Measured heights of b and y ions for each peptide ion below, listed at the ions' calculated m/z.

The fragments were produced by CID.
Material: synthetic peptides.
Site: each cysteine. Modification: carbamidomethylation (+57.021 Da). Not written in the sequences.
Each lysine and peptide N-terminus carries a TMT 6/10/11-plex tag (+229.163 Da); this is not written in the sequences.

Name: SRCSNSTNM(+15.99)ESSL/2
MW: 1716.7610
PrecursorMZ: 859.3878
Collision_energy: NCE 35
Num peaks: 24
317.202 4 b(1)
461.224 4 b(6)(2+)
473.303 9 b(2)
568.769 17 b(8)(2+)
633.334 13 b(3)
642.287 22 b(9)(2+)
696.287 11 y(6)
701.290 43 y(12)(2+)
706.808 91 b(10)(2+)
720.366 15 b(4)
750.324 70 b(11)(2+)
793.840 100 b(12)(2+)
797.335 37 y(7)
834.409 22 b(5)
884.367 4 y(8)
921.441 9 b(6)
1022.489 9 b(7)
1085.442 4 y(10)
1136.532 13 b(8)
1245.472 4 y(11)
1283.567 2 b(9)
1401.573 7 y(12)
1412.610 7 b(10)
1499.642 4 b(11)

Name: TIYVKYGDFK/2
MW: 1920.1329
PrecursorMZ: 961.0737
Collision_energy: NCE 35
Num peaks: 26
331.218 4 b(1)
376.276 13 y(1)
444.302 6 b(2)
523.344 86 y(2)
532.349 2 b(5)(2+)
607.365 10 b(3)
608.361 5 y(6)(2+)
613.881 2 b(6)(2+)
638.371 4 y(3)
657.895 7 y(7)(2+)
695.393 10 y(4)
699.905 30 b(8)(2+)
706.434 7 b(4)
739.426 7 y(8)(2+)
773.440 3 b(9)(2+)
795.968 4 y(9)(2+)
858.456 18 y(5)
1063.692 15 b(5)
1215.714 17 y(6)
1226.755 9 b(6)
1283.776 3 b(7)
1314.782 6 y(7)
1398.803 100 b(8)
1477.846 11 y(8)
1545.872 4 b(9)
1590.930 3 y(9)

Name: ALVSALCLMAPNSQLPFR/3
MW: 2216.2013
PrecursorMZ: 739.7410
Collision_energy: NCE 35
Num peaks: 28
301.207 11 b(1)
414.291 4 b(2)
419.240 55 y(3)
479.759 23 y(8)(2+)
513.360 16 b(3)
515.277 18 y(9)(2+)
532.324 23 y(4)
580.798 4 y(10)(2+)
600.392 4 b(4)
637.340 10 y(11)(2+)
660.383 8 y(5)
671.429 3 b(5)
717.355 46 y(12)(2+)
747.415 9 y(6)
784.513 14 b(6)
809.416 5 y(14)(2+)
852.932 1 y(15)(2+)
861.458 5 y(7)
902.466 4 y(16)(2+)
944.544 15 b(7)
958.510 100 y(8)
959.008 43 y(17)(2+)
1029.548 34 y(9)
1057.628 14 b(8)
1160.588 6 y(10)
1188.668 12 b(9)
1259.705 18 b(10)
1273.672 4 y(11)

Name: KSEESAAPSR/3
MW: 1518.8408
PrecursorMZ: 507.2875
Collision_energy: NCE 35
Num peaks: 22
175.119 16 y(1)
262.151 1 y(2)
294.218 8 b(1)(2+)
337.734 4 b(2)(2+)
359.204 8 y(3)
402.255 31 b(3)(2+)
430.241 7 y(4)
466.776 38 b(4)(2+)
501.278 82 y(5)
510.292 4 b(5)(2+)
545.811 56 b(6)(2+)
581.329 100 b(7)(2+)
587.428 3 b(1)
588.310 21 y(6)
629.856 6 b(8)(2+)
673.372 44 b(9)(2+)
674.460 11 b(2)
717.353 14 y(7)
846.395 3 y(8)
933.427 6 y(9)
1090.615 1 b(6)
1161.652 3 b(7)

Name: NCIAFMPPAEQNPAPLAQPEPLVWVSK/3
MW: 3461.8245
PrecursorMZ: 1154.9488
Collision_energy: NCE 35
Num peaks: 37
376.276 2 y(1)
463.308 3 y(2)
504.244 1 b(2)
529.334 2 y(7)(2+)
562.376 4 y(3)
617.328 4 b(3)
642.382 9 y(9)(2+)
688.365 5 b(4)
706.411 4 y(10)(2+)
741.930 2 y(11)(2+)
748.456 13 y(4)
835.433 16 b(5)
847.524 47 y(5)
931.043 31 y(15)(2+)
960.608 2 y(6)
966.474 100 b(6)
988.064 5 y(16)(2+)
1052.094 3 y(17)(2+)
1057.661 9 y(7)
1063.527 2 b(7)
1116.615 3 y(18)(2+)
1186.703 3 y(8)
1200.660 1 y(20)(2+)
1231.616 5 b(9)
1249.186 71 y(21)(2+)
1283.756 67 y(9)
1314.707 6 y(22)(2+)
1360.659 4 b(10)
1388.241 2 y(23)(2+)
1411.815 15 y(10)
1423.759 2 y(24)(2+)
1482.852 7 y(11)
1488.718 6 b(11)
1602.761 16 b(12)
1692.989 10 y(13)
1770.850 15 b(14)
1861.078 2 y(15)

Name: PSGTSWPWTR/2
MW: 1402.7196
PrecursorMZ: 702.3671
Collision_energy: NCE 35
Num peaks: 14
414.255 12 b(2)
471.276 12 b(3)
559.299 48 y(4)
572.324 20 b(4)
659.356 60 b(5)
745.378 20 y(5)
832.410 16 y(6)
845.435 100 b(6)
933.458 12 y(7)
942.488 4 b(7)
990.479 20 y(8)
1077.511 16 y(9)
1128.568 16 b(8)
1229.615 24 b(9)

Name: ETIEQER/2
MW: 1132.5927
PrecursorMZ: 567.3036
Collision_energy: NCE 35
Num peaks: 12
175.119 22 y(1)
304.162 3 y(2)
359.213 26 b(1)
432.220 59 y(3)
460.260 33 b(2)
561.263 4 y(4)
573.345 27 b(3)
674.347 21 y(5)
702.387 100 b(4)
775.394 39 y(6)
830.446 40 b(5)
959.488 54 b(6)

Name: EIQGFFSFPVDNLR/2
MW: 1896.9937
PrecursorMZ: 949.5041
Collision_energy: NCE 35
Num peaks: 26
288.203 3 y(2)
359.213 59 b(1)
402.246 100 y(3)
472.297 44 b(2)
517.273 10 y(4)
600.355 59 b(3)
616.341 3 y(5)
649.830 1 y(11)(2+)
657.377 40 b(4)
713.394 86 y(6)
770.401 2 y(13)(2+)
804.445 84 b(5)
860.462 36 y(7)
951.514 12 b(6)
1038.546 52 b(7)
1094.563 62 y(9)
1185.614 59 b(8)
1241.631 26 y(10)
1282.667 3 b(9)
1298.653 80 y(11)
1381.735 13 b(10)
1426.711 39 y(12)
1496.762 65 b(11)
1539.795 37 y(13)
1610.805 8 b(12)
1723.889 10 b(13)